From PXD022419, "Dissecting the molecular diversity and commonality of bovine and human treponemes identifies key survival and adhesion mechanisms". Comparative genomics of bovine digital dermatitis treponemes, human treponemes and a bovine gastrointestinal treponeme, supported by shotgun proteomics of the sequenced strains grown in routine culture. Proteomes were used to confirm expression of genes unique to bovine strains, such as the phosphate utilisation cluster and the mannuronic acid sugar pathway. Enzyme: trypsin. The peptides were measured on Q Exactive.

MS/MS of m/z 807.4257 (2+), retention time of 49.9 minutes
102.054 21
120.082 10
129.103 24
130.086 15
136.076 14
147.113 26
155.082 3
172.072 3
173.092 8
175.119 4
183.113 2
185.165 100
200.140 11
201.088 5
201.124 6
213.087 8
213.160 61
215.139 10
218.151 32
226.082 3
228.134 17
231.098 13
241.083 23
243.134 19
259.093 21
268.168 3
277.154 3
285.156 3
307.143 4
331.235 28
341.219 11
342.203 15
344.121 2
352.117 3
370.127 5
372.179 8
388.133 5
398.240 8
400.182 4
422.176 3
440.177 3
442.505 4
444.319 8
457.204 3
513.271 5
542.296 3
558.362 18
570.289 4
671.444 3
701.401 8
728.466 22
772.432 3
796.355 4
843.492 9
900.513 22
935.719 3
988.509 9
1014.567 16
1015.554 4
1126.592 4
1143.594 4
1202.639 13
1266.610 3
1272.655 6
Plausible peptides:
1. VLEEENGN(+0.98)GINIIAK (confidence 99%)
Mods: deamidation on N8 | Elemental formula: C69H116N18O26 | Mass error: +3.7 ppm | Bonds covered: 13 of 14 | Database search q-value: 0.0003 | From protein: Pyruvate kinase (pyk, A0AAE6M8U2) | Position in protein: 205-219 | Observed mass: 1612.837 Da | Residues whose order the peaks leave open: V1-L2
Fragment ions:
imm(E)	102.054
y1-H2O	129.103
y1-NH3	130.086
y1	147.113
int NG	172.072
a2	185.165
y2-H2O	200.140
y2-NH3	201.124
b2	213.160
int LE-CO	215.139
y2	218.151
int IN	228.134
int EE-CO	231.098
int EE-H2O	241.083
int LE	243.134
int EE	259.093
int GIN	285.156
y3	331.235
int INI	341.219
b3	342.203
int NGN(+0.98)G	344.121
int EEE-H2O	370.127
int LEE	372.179
int EEE	388.133
int GINI	398.240
int N(+0.98)GIN	400.182
y4	444.319
y5	558.362
y6	671.444
y7	728.466
y8	843.492
y9	900.513
y10	1014.567
y11-NH3	1126.592
y11	1143.594
y12	1272.655